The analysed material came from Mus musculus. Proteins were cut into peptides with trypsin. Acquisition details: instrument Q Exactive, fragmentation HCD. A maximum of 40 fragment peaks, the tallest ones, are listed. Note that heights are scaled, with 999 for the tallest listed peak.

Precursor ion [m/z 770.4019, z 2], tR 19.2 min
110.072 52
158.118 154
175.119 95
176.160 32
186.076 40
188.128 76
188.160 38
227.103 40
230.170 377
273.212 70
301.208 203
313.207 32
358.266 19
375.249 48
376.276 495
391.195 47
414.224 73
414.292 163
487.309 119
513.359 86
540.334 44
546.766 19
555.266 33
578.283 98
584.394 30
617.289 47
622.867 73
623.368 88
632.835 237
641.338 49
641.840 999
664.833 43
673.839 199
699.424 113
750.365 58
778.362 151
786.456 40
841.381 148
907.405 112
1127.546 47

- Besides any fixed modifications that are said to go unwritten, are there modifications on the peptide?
  Yes, as follows: a TMT 6/10/11-plex tag on the N-terminus.

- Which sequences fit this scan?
  [TMT6plex]-ALVADSHPESER
Estimated confidence: 99%

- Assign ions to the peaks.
  * 175.119 = y1
* 391.195 = y3
* 617.289 = y5
* 841.381 = y7
* 301.208 = b1
* 414.292 = b2
* 513.359 = b3
* 584.394 = b4
* 699.424 = b5
* 786.456 = b6
* 273.212 = a1
* 110.072 = imm H
* 230.170 = whole tag